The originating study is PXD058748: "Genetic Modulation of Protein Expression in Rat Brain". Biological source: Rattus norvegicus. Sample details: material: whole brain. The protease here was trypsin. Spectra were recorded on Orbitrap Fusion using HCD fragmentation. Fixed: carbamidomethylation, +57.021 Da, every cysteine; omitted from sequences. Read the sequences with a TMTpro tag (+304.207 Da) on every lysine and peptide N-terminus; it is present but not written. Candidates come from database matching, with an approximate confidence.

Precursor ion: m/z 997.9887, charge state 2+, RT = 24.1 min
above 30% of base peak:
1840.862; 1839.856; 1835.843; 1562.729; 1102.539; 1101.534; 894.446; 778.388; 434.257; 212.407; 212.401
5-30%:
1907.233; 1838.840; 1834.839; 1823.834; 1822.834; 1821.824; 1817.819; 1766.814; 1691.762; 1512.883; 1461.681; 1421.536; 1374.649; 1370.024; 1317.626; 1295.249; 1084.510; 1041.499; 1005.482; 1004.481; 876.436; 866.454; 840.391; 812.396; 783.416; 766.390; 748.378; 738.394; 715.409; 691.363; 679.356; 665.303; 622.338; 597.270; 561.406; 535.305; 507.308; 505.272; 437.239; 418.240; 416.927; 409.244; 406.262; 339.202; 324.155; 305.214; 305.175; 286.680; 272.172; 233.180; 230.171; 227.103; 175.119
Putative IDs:
1. ETSGSQPPELCSGVSR (confident)
Chemical formula: C75[13C]7H136N22[15N]2O31S | Calculated mass: 1993.9700 Da | Error: -3.6 ppm | Share of listed intensity explained: 47% | Backbone bonds with an ion: 12 of 15 | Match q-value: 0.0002 | Protein: Microtubule-associated protein 4 (Map4, Q5M7W5) | Position in protein: 627-642 | Order not shown by the fragments: P8-E9, G13-S15
Fragment ions: 175.119 = y1, 418.240 = y4, 505.272 = y5, 665.303 = y6, 778.388 = y7, 1004.481 = y9, 1101.534 = y10, 434.257 = b1, 535.305 = b2, 622.338 = b3, 679.356 = b4, 766.390 = b5, 894.446 = b6, 1084.510 = y10-NH3, 748.378 = b5-H2O, 876.436 = b6-H2O, 406.262 = a1, 507.308 = a2, 738.394 = a5, 866.454 = a6, 324.155 = int PPE, 437.239 = int PPEL, 597.270 = int PPELC, 305.214 = tag ion, 1102.539 = y10 isotope